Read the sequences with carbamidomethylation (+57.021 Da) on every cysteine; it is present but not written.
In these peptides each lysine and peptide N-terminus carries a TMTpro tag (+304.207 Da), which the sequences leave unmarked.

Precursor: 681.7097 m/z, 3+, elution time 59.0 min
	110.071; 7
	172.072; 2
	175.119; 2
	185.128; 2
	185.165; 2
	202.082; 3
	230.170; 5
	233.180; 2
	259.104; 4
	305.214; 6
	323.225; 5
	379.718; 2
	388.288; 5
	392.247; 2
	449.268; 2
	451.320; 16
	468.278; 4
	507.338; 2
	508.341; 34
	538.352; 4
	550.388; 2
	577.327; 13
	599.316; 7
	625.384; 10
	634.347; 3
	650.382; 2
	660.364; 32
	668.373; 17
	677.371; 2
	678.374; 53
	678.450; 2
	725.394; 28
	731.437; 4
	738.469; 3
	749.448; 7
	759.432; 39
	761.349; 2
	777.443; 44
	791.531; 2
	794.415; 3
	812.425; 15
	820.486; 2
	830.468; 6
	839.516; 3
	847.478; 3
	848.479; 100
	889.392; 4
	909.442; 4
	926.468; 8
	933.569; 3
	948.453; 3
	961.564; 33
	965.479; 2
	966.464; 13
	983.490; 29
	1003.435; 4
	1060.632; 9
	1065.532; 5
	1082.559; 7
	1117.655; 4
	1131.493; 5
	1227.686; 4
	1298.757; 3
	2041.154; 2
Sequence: SGQTVALVGNSGCGK
Confidence in the match: 99%
Calculated monoisotopic mass: 2042.1076 Da | Backbone bonds with an ion: 14 of 14
Annotation:
- y1, 451.320
- y2, 508.341
- y3, 668.373
- y4, 725.394
- y5, 812.425
- y6, 926.468
- y7, 983.490
- y8, 1082.559
- b1, 392.247
- b2, 449.268
- b3, 577.327
- b4, 678.374
- b5, 777.443
- b6, 848.479
- b7, 961.564
- b8, 1060.632
- b9, 1117.655
- y5-18, 794.415
- y6-17, 909.442
- y7-18, 965.479
- y7-17, 966.464
- y8-17, 1065.532
- b4-18, 660.364
- b5-18, 759.432
- b6-18, 830.468
- a4, 650.382
- a5, 749.448
- a6, 820.486
- a7, 933.569
- int. GN, 172.072
- int. AL, 185.128
- int. NS, 202.082
- int. GNS, 259.104
- tag ion, 305.214

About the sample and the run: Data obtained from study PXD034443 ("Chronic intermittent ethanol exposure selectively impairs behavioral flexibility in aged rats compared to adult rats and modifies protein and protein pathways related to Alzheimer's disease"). The sample was prepared from Rattus norvegicus. The sample: material: hippocampus; time: young adult (8 weeks old at start); tmt mix: ethanol gavage and water gavage rats; fraction: 7. The proteins were cleaved with trypsin. The measurements were made on Q Exactive HF.